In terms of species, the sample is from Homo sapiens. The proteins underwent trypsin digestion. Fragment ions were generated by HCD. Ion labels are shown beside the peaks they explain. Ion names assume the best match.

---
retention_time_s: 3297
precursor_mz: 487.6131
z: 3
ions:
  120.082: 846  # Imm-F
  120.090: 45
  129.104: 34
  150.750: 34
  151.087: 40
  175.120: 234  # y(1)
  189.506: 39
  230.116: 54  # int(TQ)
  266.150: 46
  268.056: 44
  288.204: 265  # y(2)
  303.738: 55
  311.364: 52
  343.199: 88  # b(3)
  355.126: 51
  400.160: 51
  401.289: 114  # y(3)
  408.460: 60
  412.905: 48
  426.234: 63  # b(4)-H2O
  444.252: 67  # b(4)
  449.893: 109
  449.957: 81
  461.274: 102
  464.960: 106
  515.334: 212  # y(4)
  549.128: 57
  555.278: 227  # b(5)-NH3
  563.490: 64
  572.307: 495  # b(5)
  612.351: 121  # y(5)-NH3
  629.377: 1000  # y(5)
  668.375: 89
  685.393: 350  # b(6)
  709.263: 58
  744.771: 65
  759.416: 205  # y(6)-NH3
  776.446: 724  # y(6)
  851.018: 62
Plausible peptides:
1. KDVTQIFNNILR [firm]
Mass error: +1.9 ppm | Intensity explained: 78% | From protein: Calcium-binding protein 39-like (CAB39L, Q9H9S4) | Protein's organism: Homo sapiens | Residues whose order the peaks leave open: K1-V3